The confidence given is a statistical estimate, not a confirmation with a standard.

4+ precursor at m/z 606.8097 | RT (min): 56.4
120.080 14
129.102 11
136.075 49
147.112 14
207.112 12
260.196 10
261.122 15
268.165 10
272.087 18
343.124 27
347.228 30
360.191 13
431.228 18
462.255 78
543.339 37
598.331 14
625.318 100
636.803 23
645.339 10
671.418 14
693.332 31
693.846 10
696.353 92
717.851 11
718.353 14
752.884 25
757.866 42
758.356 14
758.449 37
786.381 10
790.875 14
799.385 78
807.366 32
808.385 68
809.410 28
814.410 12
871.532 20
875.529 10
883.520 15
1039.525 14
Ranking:
1) YPVAFDNINTHIETLAYN[+0.9840]SLK (probable)
Chemical formula: C111H166N26O35; Calculated mass: 2423.2009 Da; Precursor mass error: +3.6 ppm; Matched intensity: 68%; Bonds covered: 16 of 20; Taxon: Saccharomyces cerevisiae; Order taken from the database: Y1-P2, F5-N7, N9-T10
Identified fragments:
120.08 → F immonium
129.10 → y1-H2O
136.08 → Y immonium
147.11 → y1
260.20 → y2
261.12 → b2
268.17 → int(PVA)
347.23 → y3
360.19 → b3
431.23 → b4
462.26 → y4
625.32 → y5
636.80 → b11++
645.34 → y11++
696.35 → y6
752.88 → y13++
757.87 → b13++
799.39 → b14-H2O++
807.37 → b7
808.39 → b14++
1039.53 → y9

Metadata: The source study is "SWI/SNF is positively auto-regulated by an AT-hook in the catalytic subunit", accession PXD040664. Species of origin: Saccharomyces cerevisiae. The study examines how the AT-hook in the catalytic subunit Snf2 regulates yeast SWI/SNF chromatin remodeling activity. Here, purified yeast SWI/SNF bound to nucleosomes was chemically crosslinked and analysed by crosslinking mass spectrometry to map contacts of the AT-hook with the SnAC and ATPase domains and with histones. The sample was digested using trypsin. MS2 spectra: HCD, acquired on LTQ Orbitrap Elite.